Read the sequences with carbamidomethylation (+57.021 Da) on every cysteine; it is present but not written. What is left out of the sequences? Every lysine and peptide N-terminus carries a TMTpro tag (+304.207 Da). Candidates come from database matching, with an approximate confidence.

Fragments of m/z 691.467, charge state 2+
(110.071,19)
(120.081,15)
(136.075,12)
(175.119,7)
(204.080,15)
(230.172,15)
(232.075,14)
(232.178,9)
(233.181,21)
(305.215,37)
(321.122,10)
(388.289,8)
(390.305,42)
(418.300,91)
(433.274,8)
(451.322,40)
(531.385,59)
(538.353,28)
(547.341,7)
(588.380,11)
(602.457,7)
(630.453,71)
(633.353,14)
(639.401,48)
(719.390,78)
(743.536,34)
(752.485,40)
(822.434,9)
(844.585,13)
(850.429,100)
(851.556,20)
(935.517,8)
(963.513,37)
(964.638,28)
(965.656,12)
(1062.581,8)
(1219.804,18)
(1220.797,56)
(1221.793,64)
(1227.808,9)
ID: ILVITSK, probability 0.99
Mods: only the fixed ones
Formula: C52[13C]14H118N10[15N]4O16
Bond coverage: 6 of 6
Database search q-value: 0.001
Species: Homo sapiens
Observed mass: 1380.919 Da
Fragment ions: 305.215 intact tag, 390.305 a1, 418.300 b1, 451.322 y1, 531.385 b2, 538.353 y2, 602.457 a3, 630.453 b3, 639.401 y3, 743.536 b4, 752.485 y4, 844.585 b5, 851.556 y5, 964.638 y6

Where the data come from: Taxonomy: Homo sapiens. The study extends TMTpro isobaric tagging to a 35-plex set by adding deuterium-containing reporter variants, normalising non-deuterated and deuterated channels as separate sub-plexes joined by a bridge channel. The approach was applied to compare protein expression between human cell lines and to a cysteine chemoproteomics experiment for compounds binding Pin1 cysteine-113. enzyme=trypsin. Precursor fragmentation: HCD.